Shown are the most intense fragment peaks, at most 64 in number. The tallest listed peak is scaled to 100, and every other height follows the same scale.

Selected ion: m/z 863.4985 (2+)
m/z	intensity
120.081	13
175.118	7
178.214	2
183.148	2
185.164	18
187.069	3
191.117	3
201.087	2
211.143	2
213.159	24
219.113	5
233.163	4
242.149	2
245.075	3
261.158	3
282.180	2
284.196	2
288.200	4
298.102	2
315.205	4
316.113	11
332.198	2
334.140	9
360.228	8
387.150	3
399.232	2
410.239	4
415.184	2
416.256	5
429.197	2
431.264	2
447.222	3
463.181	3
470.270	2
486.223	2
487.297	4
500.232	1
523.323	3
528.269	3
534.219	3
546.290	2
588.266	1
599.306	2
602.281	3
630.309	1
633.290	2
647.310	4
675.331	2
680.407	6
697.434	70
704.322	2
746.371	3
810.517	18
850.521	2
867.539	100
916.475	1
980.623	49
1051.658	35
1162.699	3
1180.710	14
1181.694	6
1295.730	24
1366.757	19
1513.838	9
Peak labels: y1 at 175.118 | y2 at 288.200 | y3 at 416.256 | y4 at 487.297 | y6 at 697.434 | y7 at 810.517 | y8 at 867.539 | y9 at 980.623 | y10 at 1051.658 | y11 at 1180.710 | y12 at 1295.730 | y13 at 1366.757 | y14 at 1513.838 | b2 at 213.159 | b3 at 360.228 | b4 at 431.264 | b5 at 546.290 | b6 at 675.331 | b7 at 746.371 | b9 at 916.475 | y3-NH3 at 399.232 | y4-NH3 at 470.270 | y6-NH3 at 680.407 | y11-H2O at 1162.699 | a2 at 185.164 | int. LP-CO at 183.148 | int. AD at 187.069 | int. FA-CO at 191.117 | int. EA at 201.087 | int. LP at 211.143 | int. FA at 219.113 | int. LF-CO at 233.163 | int. QL at 242.149 | int. DE at 245.075 | int. LF at 261.158 | int. PLA at 282.180 | int. LGL at 284.196 | int. ADE-H2O at 298.102 | int. ADE at 316.113 | int. LFA at 332.198 | int. FAD at 334.140 | int. ADEA at 387.150 | int. PLAQ at 410.239 | int. DEAL at 429.197 | int. LFAD at 447.222 | int. FADE at 463.181 | int. PLAQL at 523.323 | F immonium at 120.081
Candidate peptides: {"VLFADEALGLPLAQLR": "very strong, 99%"}
Mods: none
Formula: C80H132N20O22
Theoretical neutral mass: 1724.9825 Da
Explained intensity: 92%
Order not shown by the fragments: V1-L2, P11-L12

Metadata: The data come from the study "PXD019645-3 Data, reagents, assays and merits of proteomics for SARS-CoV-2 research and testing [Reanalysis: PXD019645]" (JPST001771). Proteins were digested with trypsin. Recorded on Orbitrap Fusion Lumos.